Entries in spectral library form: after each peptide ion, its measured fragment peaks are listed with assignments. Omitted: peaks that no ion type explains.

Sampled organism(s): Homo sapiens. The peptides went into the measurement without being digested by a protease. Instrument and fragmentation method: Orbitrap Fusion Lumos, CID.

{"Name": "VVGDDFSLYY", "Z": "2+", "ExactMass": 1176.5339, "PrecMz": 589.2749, "MZ": [182.082,345.145,458.230,486.221,545.262,633.289,692.331,720.323,815.395,833.406,978.459,996.469], "I": [15,28,4,4,15,20,5,4,4,42,6,100], "annotation": ["y1","y2","y3","b5","y4","b6","y5","b7","b8-H2O","b8","b9-H2O","b9"]}
P(correct): 99%

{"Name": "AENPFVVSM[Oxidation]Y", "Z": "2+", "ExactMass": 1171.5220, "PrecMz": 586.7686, "MZ": [235.075,315.129,329.116,416.148,515.217,559.251,614.286,641.295,658.320,740.363,757.388,844.422,858.407,991.459], "I": [4,2,3,94,62,5,8,6,60,12,100,3,6,3], "annotation": ["internal-SM[Oxidation]","b3","y2","y3","y4","b5","y5","b6-NH3","b6","b7-NH3","b7","b8","y7","b9"]}
P(correct): 99%

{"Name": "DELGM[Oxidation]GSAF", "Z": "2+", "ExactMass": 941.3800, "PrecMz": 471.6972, "MZ": [166.086,237.124,245.077,358.161,381.176,439.699,440.204,562.218,585.236,706.273,759.299,777.311], "I": [37,9,11,24,62,25,27,74,26,25,28,100], "annotation": ["y1","y2","b2","b3","y4","prec-CH4SO++","prec-CH4SO++ 13C","b5","y6","b7","b8-H2O","b8"]}
P(correct): 99%

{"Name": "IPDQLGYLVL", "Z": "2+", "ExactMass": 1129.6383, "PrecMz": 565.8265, "MZ": [213.159,231.170,344.254,433.243,454.228,507.318,624.335,787.397,900.482,999.550], "I": [4,8,9,5,4,2,3,22,47,100], "annotation": ["y2-H2O","y2","y3","internal-GYLV","b4","y4","b6","b7","b8","b9"]}
P(correct): 99%

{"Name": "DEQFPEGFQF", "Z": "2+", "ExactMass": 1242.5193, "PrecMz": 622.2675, "MZ": [276.134,373.134,492.211,498.234,520.203,724.330,746.300,871.398,950.387,1078.439], "I": [4,7,4,7,77,100,14,15,7,7], "annotation": ["y2-H2O","b3","a4","y4","b4","y6","b6","y7","b8","b9"]}
P(correct): 99%

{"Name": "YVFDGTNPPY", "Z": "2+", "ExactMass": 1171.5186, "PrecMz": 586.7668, "MZ": [235.143,263.139,279.134,376.187,410.208,490.231,525.236,648.299,665.296,683.305,763.329,779.336,797.349,876.387,892.386,894.399,910.396], "I": [1,4,10,100,2,58,4,5,7,46,7,19,64,2,1,6,3], "annotation": ["a2","b2","y2","y3","b3","y4","b4","y6","b6-H2O","b6","y7","b7-H2O","b7","b8-H2O","y8-H2O","b8","y8"]}
P(correct): 99%